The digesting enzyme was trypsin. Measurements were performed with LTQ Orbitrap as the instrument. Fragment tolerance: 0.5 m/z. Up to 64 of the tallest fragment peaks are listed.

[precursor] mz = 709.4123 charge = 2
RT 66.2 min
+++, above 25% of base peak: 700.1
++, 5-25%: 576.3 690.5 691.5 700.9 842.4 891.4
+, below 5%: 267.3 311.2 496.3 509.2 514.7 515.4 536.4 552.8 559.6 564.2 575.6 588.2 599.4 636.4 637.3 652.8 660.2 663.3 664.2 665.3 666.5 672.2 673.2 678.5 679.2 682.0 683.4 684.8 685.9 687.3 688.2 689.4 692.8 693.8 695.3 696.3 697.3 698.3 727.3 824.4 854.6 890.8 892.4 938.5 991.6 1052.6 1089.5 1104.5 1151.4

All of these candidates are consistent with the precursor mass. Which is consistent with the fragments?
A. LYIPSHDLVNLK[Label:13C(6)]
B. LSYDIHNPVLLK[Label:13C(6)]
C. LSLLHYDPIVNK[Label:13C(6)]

Candidate C. b and y ion matches: 3 for A, 4 for B and 14 for C.

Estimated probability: 99%
What each peak is: 496.3: y8^2; 552.8: y9^2; 564.2: b5; 576.3: y5; 652.8: y11^2; 691.5: y6; 700.1: precursor-H2O^2; 842.4: b7; 854.6: y7; 991.6: y8; 1151.4: b10